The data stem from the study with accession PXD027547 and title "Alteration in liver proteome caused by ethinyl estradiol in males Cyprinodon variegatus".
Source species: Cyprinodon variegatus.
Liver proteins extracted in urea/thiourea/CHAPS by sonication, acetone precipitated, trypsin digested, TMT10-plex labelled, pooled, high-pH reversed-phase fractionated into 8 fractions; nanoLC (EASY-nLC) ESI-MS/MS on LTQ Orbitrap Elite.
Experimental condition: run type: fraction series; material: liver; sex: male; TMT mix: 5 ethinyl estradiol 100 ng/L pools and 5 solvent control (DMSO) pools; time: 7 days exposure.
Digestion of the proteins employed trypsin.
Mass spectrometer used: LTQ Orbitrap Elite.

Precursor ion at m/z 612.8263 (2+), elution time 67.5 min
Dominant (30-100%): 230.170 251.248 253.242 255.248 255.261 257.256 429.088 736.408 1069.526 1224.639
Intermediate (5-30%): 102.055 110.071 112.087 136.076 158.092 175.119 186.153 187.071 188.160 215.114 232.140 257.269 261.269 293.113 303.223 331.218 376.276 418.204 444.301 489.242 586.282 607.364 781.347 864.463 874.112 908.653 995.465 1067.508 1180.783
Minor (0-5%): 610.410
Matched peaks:
ion	m/z
y1 +R	175.119
y2 +G	232.140
y4 +GE	418.204
y5 +A	489.242
y7 +YE	781.347
b1 +[TMT6plex]-T	331.218
b2 +L	444.301
b3 +Y	607.364
b4 +E	736.408
b6 +AG	864.463
y1-NH3	158.092
y2-NH3	215.114
a1	303.223
precursor	1224.639
imm E	102.055
imm R-NH3	112.087
imm Y	136.076
cleaved tag	230.170
Shortlist:
1. [TMT6plex]-TLYEAGEGR | secure
Modified residues: a TMT 6/10/11-plex tag on the N-terminus | Formula: C50[13C]4H86N13[15N]O18 | Calculated mass: 1223.6349 Da | Mass error: +2.6 ppm | Cleavages seen: 8 of 8 | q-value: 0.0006 | Source protein: Annexin (A0A3Q2CCN7) | Residues: 195-203